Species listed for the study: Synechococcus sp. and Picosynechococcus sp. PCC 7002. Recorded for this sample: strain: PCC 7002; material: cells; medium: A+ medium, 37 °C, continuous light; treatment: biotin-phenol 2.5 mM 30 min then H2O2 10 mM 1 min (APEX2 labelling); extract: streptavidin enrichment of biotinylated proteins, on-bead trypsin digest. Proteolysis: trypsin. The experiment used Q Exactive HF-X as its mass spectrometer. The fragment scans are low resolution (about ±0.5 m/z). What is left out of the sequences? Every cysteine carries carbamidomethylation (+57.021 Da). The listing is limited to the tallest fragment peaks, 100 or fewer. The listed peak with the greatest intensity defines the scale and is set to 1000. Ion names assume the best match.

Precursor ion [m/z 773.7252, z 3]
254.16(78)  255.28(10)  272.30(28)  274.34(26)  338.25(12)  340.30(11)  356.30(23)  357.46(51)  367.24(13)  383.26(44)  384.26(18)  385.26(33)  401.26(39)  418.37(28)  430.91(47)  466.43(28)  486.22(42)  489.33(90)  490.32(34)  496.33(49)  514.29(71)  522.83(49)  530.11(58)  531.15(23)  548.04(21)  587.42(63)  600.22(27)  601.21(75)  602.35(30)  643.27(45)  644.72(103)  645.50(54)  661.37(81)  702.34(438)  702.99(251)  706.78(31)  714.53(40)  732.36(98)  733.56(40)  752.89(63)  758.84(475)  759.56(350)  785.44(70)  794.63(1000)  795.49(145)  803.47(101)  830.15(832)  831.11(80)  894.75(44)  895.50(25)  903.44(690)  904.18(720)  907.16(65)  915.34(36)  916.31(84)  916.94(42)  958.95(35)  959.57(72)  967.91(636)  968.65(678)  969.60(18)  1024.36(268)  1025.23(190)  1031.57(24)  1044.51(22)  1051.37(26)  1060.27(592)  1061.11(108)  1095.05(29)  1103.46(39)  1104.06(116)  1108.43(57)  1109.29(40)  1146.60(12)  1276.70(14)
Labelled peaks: 794.63 [y(15)++] | 830.15 [y(16)++] | 903.44 [y(17)++] | 967.91 [y(18)++] | 1060.27 [y(20)++] | 758.84 [y(14)++] | 702.34 [y(13)++] | 1024.36 [y(19)++] | 644.72 [y(12)++] | 803.47 [b(8)] | 732.36 [b(7)] | 489.33 [y(5)] | 916.31 [b(17)++] | 661.37 [b(6)] | 254.16 [b(3)-H2O] | 514.29 [b(5)] | 587.42 [y(11)++] | 522.83 [y(10)++] | 496.33 [b(5)-H2O] | 1103.46 [y(21)++] | 401.26 [y(4)-NH3] | 490.32 [y(5) M+1] | 385.26 [b(4)] | 272.30 [b(3)] | 418.37 [y(4)] | 1031.57 [b(10)] | 1044.51 [y(10)] | 1146.60 [b(11)]
Candidates: {"LSALEFAALDDEIAHSFATAAR": "99%"}
PTMs: none | Formula: C103H159N27O34 | Theoretical neutral mass: 2318.1543 Da | Matched intensity: 60% | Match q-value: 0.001 | Source protein: Anhydro-N-acetylmuramic acid kinase (anmK, B1XMP0) | Position in protein: 58-79 | Residues the ladder does not order: I13-F17, T19-R22